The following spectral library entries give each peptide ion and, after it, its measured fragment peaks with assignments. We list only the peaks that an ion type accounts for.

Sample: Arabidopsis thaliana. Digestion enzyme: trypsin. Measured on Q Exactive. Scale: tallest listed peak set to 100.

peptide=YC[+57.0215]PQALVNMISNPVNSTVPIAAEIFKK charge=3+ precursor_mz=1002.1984
129.103;7 (y1-H2O)
136.077;48 (imm Y)
226.120;18 (PQ internal)
296.106;12 (a2)
297.158;23 (PQA internal)
311.173;14 (NPV internal)
324.103;33 (b2)
410.244;15 (PQAL internal)
422.279;7 (y3)
482.260;10 (PIAAE internal)
508.813;10 (y9²⁺)
509.313;20 (PQALV internal)
535.363;6 (y4)
595.349;9 (PIAAEI internal)
620.253;7 (b5)
623.350;7 (PQALVN internal)
733.338;10 (b6)
735.443;8 (y6)
806.482;12 (y7)
832.401;9 (b7)
1016.621;100 (y9)
1216.732;7 (y11)
1303.767;14 (y12)
1341.253;13 (y25²⁺)
1417.814;26 (y13)
1613.939;25 (y15)
1815.001;10 (y17)
Estimated confidence: confident, 99%

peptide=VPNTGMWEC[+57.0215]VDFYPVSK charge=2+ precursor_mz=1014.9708
120.082;15 (imm F)
129.103;12 (y1-H2O)
130.087;6 (y1-NH3)
136.077;15 (imm Y)
147.114;7 (y1)
159.092;10 (imm W)
169.135;18 (a2)
197.130;14 (b2)
212.104;19 (PN internal)
216.100;6 (NT internal)
216.136;8 (y2-H2O)
234.146;39 (y2)
284.162;10 (PVS internal)
313.153;13 (PNT internal)
370.175;7 (PNTG internal)
430.269;100 (y4)
501.213;10 (PNTGM internal)
593.335;19 (y5)
600.286;7 (b6)
687.293;7 (PNTGMW internal)
740.401;14 (y6)
855.431;13 (y7)
915.406;5 (b8)
965.440;7 (y16²⁺)
1075.433;5 (b9)
1114.526;14 (y9)
1243.569;14 (y10)
1289.531;8 (b11)
1429.662;15 (y11)
1617.703;9 (y13)
Estimated confidence: confident, 99%